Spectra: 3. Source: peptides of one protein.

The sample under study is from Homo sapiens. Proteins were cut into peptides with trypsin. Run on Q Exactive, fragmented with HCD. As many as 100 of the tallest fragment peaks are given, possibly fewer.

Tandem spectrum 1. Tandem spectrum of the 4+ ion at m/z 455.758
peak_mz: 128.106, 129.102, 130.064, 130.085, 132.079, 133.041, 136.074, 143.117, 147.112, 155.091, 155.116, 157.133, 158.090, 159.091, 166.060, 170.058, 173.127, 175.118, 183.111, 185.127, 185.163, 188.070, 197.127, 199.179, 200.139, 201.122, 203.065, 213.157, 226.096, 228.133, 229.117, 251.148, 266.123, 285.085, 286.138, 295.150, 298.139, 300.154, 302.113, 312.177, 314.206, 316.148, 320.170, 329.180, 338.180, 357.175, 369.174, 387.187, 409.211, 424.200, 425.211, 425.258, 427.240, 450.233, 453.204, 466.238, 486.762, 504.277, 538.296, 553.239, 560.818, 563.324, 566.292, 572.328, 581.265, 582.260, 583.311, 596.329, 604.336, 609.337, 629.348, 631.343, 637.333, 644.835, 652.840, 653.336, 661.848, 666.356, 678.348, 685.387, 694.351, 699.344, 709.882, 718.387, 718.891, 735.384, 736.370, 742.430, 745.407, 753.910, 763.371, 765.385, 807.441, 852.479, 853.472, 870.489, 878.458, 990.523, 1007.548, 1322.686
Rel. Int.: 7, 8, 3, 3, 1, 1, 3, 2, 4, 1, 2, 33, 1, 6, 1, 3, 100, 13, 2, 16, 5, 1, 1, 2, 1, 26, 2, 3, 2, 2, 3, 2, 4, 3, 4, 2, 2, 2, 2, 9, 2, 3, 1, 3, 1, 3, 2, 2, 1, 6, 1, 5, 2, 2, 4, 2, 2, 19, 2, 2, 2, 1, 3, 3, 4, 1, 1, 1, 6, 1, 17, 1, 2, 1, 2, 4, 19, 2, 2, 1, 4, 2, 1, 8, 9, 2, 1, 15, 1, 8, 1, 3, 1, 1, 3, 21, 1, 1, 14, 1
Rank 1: TVLAIDSIHQLGFIHR
Chance of being right: 99%
Explained peaks: internal LA-28 157.133, y1-17 158.090, a2 173.127, y1 175.118, b2-18 183.111, internal LA 185.127, internal VL-28 185.163, b2 201.122, internal DS 203.065, internal VL 213.157, internal ID 229.117, internal IH 251.148, internal HQ 266.123, y2-17 295.150, internal IDS-18 298.139, internal AID 300.154, y2 312.177, b3 314.206, internal IDS 316.148, internal SIH-18 320.170, internal SIH 338.180, internal AIDS 387.187, y3 425.258, y7-17^2+ 427.240, internal DSIH 453.204, internal SIHQ 466.238, y8^2+ 504.277, y9^2+ 560.818, y4 572.328, y10^2+ 604.336, y5 629.348, y11-18^2+ 652.840, y11-17^2+ 653.336, y11^2+ 661.848, y12-17^2+ 709.882, y12^2+ 718.387, y12^2+ M+1 718.891, y6 742.430, y13^2+ 753.910, y7 870.489, y8-17 990.523, y8 1007.548, y11 1322.686

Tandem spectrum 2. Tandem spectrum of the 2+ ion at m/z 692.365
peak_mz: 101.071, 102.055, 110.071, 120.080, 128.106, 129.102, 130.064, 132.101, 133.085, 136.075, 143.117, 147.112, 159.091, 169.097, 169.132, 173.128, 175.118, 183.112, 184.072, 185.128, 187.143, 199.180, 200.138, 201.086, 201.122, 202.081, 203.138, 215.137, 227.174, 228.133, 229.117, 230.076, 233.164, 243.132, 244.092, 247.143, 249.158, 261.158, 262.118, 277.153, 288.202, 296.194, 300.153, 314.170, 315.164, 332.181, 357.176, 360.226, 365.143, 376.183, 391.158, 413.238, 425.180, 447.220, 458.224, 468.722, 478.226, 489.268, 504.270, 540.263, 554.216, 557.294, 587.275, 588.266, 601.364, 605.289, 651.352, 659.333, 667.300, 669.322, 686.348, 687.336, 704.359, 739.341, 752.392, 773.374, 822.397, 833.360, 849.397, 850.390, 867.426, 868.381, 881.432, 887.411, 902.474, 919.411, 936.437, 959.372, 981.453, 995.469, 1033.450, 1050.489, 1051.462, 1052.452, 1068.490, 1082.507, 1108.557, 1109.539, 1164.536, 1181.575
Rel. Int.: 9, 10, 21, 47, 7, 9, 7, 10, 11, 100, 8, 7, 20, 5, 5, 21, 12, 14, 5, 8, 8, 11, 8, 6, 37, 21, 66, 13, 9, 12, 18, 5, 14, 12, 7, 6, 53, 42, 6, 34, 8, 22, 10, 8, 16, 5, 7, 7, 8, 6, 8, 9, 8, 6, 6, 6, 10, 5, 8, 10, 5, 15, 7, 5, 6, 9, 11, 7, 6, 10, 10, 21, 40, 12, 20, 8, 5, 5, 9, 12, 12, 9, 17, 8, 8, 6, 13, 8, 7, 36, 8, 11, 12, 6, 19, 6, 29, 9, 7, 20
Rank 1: VTLENFYSNLIA
Chance of being right: 99%
Explained peaks: imm E 102.055, imm F 120.080, imm Y 136.075, a2 173.128, b2-18 183.112, y2-18 185.128, b2 201.122, y2 203.138, b3-18 296.194, internal SNL 315.164, internal LEN 357.176, internal YSN 365.143, internal ENF 391.158, y4-17 413.238, internal NFY 425.180, internal TLEN 458.224, internal YSNL 478.226, b5-17 540.263, b5 557.294, b6-18 686.348, b6-17 687.336, b6 704.359, b7-17 850.390, b7 867.426, b8-18 936.437, b9-18 1050.489, b9-17 1051.462, b9 1068.490, b10-17 1164.536, b10 1181.575

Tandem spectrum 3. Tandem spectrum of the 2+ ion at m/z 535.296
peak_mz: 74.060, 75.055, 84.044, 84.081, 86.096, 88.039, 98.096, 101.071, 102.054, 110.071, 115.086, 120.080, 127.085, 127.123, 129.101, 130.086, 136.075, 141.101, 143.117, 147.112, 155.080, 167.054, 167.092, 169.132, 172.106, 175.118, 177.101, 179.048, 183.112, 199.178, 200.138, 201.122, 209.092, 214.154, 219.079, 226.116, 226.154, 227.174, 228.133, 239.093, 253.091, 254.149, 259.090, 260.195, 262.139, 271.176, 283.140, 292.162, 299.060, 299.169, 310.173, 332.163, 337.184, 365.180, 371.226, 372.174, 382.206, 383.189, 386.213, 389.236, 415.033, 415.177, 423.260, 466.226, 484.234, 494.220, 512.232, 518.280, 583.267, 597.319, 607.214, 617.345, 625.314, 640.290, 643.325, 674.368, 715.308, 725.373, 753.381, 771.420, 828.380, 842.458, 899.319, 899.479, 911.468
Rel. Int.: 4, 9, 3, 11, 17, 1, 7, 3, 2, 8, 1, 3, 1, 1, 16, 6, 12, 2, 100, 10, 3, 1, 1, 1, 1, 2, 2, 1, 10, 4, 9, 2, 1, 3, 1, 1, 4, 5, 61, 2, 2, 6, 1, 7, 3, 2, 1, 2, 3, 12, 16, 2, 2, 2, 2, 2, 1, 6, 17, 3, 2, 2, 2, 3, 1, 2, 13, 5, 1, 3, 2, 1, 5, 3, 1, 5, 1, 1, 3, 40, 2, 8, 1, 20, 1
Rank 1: (cam)-IGAPGVEEIK
Chance of being right: 85%
Explained peaks: imm E-18 84.044, imm K-17 84.081, imm L/I 86.096, imm E 102.054, internal PG-28 127.085, y1-18 129.101, y1-17 130.086, a1 143.117, y1 147.112, internal PG 155.080, a2 200.138, internal GAP 226.116, b2 228.133, internal PGV 254.149, internal EE 259.090, y2 260.195, a3 271.176, internal GAPG 283.140, b3 299.169, y3-18 371.226, internal EEI 372.174, internal PGVE 383.189, y7^2+ 386.213, y3 389.236, internal GVEE 415.177, internal PGVEE 512.232, y4 518.280, y5 617.345, internal PGVEEI 625.314, y6 674.368, y7 771.420, y8 842.458, y9 899.479

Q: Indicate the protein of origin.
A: Serine/threonine-protein kinase 38 (STK38, Q15208).

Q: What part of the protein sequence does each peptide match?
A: VTLENFYSNLIA (25-36), TVLAIDSIHQLGFIHR (196-211), IGAPGVEEIK (368-377).

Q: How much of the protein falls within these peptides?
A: 8% (38 of 465 residues).